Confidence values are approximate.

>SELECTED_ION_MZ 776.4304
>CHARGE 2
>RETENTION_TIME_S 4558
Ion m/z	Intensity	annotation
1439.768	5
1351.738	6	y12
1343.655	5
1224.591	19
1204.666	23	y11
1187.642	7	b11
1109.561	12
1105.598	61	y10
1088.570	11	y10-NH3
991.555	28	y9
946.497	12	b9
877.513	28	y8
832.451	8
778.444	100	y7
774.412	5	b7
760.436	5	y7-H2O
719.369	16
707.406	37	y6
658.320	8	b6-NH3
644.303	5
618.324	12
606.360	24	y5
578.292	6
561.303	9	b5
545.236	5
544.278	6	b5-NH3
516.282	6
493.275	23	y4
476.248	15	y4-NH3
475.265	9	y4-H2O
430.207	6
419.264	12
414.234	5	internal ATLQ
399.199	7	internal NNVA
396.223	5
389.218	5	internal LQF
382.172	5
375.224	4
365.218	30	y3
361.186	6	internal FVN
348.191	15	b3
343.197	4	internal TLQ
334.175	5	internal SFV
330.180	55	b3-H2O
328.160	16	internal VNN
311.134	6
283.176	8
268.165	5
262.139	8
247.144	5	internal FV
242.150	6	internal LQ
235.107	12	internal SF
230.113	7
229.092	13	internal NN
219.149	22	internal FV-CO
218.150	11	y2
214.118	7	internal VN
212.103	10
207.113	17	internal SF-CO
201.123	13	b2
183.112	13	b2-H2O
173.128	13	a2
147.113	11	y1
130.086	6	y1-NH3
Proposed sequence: ISFVNNVATLQFAK
Conf.: 0.99
Chemical formula: C72H114N18O20
Calculated monoisotopic mass: 1550.8457 Da
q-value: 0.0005
Neutral mass: 1550.846 Da
Order not shown by the fragments: I1-S2

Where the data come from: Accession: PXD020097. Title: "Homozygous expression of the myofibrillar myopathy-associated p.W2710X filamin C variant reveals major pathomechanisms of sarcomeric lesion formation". The sample material stems from Mus musculus. Proteolysis: trypsin. Mass spectrometer: Q Exactive.